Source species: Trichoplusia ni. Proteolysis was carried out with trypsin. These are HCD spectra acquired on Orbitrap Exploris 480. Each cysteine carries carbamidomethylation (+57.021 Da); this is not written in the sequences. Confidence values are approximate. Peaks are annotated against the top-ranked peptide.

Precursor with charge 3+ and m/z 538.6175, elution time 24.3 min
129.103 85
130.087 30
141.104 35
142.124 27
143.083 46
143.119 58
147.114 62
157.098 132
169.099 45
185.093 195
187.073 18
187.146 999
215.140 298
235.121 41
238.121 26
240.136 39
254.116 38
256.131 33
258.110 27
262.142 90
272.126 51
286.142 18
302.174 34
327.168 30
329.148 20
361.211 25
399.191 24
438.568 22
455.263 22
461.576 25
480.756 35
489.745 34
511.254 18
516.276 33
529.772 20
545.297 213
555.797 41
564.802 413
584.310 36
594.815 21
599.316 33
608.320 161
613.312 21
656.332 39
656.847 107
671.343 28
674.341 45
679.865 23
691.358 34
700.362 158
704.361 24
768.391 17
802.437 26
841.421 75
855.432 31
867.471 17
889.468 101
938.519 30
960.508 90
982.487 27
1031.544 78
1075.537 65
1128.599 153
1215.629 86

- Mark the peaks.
  y1 +K	147.114
y2 +D	262.142
y3 +V	361.211
y5 +PS	545.297
y6 +E	674.341
y7 +K	802.437
y8 +S	889.468
y9 +A	960.508
y9 2+	480.756
y10 +A	1031.544
y10 2+	516.276
y11 +P	1128.599
y11 2+	564.802
y12 +S	1215.629
y12 2+	608.320
y13 2+ +P	656.847
y14 2+ +S	700.362
b2 +TL	215.140
b3 +S	302.174
y1-H2O	129.103
y1-NH3	130.087
y6-H2O	656.332
y11-H2O 2+	555.797
y12-H2O 2+	599.316
y14-H2O 2+	691.358
a2	187.146
internal PA-CO	141.104
internal AA	143.083
internal SP-CO	157.098
internal PA	169.099
internal SP	185.093
internal SPA-H2O	238.121
internal PAA	240.136
internal SPS-H2O	254.116
internal SPA	256.131
internal SPS	272.126
internal SPAA	327.168
internal PSVD	399.191
internal PAASK	455.263
internal PSPAAS	511.254
internal PAASKE	584.310

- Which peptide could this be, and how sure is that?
  TLSPSPAASKEPSVDK (firm)

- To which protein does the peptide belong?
  Uncharacterized abhydrolase domain-containing protein DDB_G0269086-like (LOC113499605, A0A7E5W617), residues 379 to 394.

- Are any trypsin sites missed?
  Yes; the enzyme missed 1, after K10.

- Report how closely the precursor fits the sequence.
  The theoretical m/z is 538.6175, which gives an error of -0.1 ppm.